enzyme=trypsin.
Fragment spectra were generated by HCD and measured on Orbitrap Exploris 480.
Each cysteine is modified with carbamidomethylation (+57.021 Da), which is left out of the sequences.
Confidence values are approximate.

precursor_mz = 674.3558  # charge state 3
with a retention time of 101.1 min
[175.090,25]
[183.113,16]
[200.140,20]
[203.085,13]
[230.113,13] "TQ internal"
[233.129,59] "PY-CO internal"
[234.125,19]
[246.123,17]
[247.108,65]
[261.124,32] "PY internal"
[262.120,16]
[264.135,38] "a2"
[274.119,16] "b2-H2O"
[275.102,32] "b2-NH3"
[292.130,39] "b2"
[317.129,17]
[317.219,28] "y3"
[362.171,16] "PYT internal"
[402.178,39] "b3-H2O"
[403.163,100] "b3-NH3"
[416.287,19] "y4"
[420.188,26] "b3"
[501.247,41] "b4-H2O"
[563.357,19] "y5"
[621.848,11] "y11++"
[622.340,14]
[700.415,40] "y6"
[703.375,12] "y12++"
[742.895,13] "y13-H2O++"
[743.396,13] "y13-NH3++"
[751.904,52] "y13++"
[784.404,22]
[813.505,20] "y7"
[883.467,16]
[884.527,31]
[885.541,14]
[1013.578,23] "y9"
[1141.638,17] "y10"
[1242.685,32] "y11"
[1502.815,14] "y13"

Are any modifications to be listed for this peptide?
No, there is none to report.

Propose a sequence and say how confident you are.
1) QYQVPYTQEALHFVGLK | 99%

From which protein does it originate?
Arylphorin (100862800, G9I6Y1), residues 440 to 456 (other genes whose proteins hold it: 1).

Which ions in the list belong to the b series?
b2 and b3.

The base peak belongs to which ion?
The signal at m/z 403.163 corresponds to b3-NH3, namely the first 3 residues (QYQ), charge 1+ after loss of ammonia.